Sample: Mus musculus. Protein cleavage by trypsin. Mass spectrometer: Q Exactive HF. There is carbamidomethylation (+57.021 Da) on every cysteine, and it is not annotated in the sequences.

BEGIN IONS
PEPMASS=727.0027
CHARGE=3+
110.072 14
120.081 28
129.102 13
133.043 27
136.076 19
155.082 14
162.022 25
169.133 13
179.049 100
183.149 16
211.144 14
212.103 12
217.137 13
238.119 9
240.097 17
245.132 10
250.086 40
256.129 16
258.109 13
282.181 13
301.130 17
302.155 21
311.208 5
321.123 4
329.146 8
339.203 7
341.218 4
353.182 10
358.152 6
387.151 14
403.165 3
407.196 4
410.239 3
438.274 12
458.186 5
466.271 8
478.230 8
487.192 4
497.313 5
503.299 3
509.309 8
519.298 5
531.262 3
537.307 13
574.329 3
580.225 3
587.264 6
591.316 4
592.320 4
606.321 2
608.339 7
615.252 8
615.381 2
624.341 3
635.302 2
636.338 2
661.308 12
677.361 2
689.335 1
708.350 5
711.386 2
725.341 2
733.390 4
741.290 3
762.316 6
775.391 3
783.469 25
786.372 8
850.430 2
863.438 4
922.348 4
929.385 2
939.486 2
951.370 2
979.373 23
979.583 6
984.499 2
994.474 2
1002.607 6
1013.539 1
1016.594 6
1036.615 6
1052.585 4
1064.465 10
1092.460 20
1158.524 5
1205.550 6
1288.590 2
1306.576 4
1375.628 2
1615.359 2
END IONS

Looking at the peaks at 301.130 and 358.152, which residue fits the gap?
A difference of 57.022 is observed; it matches glycine (G), residue mass 57.021.

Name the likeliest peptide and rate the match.
YHGEQFCGLLTSPTGPLAAC, probability 99%

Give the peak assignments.
H immonium = 110.072 | F immonium = 120.081 | C(cam) immonium = 133.043 | Y immonium = 136.076 | y1 = 179.049 | PTG-18 internal = 238.119 | y2 = 250.086 | PTG internal = 256.129 | PLA internal = 282.181 | b2 = 301.130 | y3 = 321.123 | GPLA internal = 339.203 | PTGP internal = 353.182 | b3 = 358.152 | b4 = 487.192 | y5 = 531.262 | PTGPLA internal = 537.307 | b5 = 615.252 | y7 = 689.335 | b6 = 762.316 | y8 = 786.372 | b7 = 922.348 | b8 = 979.373 | a9 = 1064.465 | b9 = 1092.460 | b10 = 1205.550 | b11-18 = 1288.590 | b11 = 1306.576 | b12-18 = 1375.628

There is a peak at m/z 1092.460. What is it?
m/z 1092.460 is identified as b9, representing the first 9 residues (YHGEQFCGL), charge 1+.